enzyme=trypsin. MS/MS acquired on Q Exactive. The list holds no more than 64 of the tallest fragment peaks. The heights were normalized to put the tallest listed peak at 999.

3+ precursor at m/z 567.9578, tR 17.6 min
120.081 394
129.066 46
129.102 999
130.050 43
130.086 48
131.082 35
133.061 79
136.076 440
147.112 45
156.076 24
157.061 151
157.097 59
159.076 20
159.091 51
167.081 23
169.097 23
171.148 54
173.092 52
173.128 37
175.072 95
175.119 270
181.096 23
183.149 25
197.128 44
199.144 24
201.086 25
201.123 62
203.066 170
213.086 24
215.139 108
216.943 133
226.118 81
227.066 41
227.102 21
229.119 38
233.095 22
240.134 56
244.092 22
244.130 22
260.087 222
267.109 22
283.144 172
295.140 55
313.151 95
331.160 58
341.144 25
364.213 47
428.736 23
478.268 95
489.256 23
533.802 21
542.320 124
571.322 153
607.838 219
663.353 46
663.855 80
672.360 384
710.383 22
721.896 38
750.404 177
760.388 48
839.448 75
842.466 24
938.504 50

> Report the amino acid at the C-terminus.
R, arginine.

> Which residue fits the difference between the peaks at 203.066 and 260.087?
A difference of 57.021 is observed; it matches glycine (G), residue mass 57.021.

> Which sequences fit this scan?
SDGVEMKVERPVAER
Match confidence: secure

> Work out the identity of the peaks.
175.07: a2; 175.12: y1; 203.07: b2; 260.09: b3; 341.14: b4-H2O; 364.21: y6 2+; 428.74: y7 2+; 478.27: y8 2+; 533.80: y9-NH3 2+; 542.32: y9 2+; 571.32: y5; 607.84: y10 2+; 663.35: y11-H2O 2+; 672.36: y11 2+; 721.90: y12 2+; 750.40: y13 2+; 938.50: y8-NH3

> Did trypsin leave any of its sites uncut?
Missed sites: 1, after K7.

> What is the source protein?
E3 ubiquitin ligase complex SCF subunit (AA0117_g4096, A0A177DLI1, Alternaria alternata), residues 17 to 31.